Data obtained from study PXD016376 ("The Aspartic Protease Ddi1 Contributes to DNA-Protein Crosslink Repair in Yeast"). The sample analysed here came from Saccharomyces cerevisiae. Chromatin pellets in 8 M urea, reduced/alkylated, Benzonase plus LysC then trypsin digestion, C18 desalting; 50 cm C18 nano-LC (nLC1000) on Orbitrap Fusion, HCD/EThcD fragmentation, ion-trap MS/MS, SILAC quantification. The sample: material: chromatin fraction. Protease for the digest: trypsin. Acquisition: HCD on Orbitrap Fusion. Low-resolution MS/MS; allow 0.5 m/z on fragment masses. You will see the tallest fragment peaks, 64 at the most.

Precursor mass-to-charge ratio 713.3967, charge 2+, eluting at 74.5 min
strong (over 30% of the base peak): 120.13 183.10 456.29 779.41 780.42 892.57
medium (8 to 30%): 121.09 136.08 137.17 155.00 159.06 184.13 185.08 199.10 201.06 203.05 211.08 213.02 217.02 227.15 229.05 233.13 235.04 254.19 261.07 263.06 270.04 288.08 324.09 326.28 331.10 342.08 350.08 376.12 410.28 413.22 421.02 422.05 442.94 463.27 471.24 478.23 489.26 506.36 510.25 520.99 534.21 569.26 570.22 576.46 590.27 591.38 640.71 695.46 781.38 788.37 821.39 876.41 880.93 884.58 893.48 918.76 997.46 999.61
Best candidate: ASFDLIPILWDK[Label:13C(6)15N(2)] 99%
Calculated monoisotopic mass: 1424.7795 Da | Precursor mass error: -0.5 ppm | Intensity explained: 28% | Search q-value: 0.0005 | Taxon: Saccharomyces cerevisiae | Observed mass: 1424.779 Da
What each peak is: immonium F (120.13) | y1 (155.00) | y2 (270.04) | b3-H2O (288.08) | b4 (421.02) | y3 (456.29) | b5 (534.21) | y4 (569.26) | y6 (779.41) | y7 (892.57) | y7 13C (893.48)